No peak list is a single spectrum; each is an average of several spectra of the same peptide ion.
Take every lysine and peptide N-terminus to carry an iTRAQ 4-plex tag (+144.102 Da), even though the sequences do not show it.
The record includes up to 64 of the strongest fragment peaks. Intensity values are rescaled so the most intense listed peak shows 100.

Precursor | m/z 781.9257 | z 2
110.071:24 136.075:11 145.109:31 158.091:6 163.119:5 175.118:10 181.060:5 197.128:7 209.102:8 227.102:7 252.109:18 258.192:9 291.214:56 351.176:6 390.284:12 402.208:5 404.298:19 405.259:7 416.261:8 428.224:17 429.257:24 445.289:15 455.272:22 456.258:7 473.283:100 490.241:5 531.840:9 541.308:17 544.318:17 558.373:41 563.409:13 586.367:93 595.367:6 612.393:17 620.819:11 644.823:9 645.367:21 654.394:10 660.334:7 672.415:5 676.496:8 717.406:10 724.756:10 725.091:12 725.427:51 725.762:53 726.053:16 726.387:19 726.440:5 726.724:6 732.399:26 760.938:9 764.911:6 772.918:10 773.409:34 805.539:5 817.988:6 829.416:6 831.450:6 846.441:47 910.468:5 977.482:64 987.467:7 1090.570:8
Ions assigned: 175.118 is y1 | 416.261 is y3 | 544.318 is y5 | 645.367 is y6 | 732.399 is y7 | 846.441 is y8 | 977.482 is y9 | 1090.570 is y10 | 258.192 is b1 | 473.283 is b3 | 586.367 is b4 | 717.406 is b5 | 831.450 is b6 | 158.091 is y1-17 | 829.416 is y8-17 | 644.823 is y12-17(2+) | 455.272 is b3-18 | 456.258 is b3-17 | 445.289 is a3 | 558.373 is a4 | 772.918 is precursor-18(2+) | 773.409 is precursor-17(2+) | 145.109 is cleaved tag
Proposed sequence: LTNIMNSTGAQIR [99%]
Chemical formula: C62[13C]3H115N20[15N]O21S | Theoretical neutral mass: 1561.8368 Da | Share of listed intensity explained: 52% | Bond coverage: 9 of 12

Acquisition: organism=Plasmodium falciparum. The fragments were produced by HCD.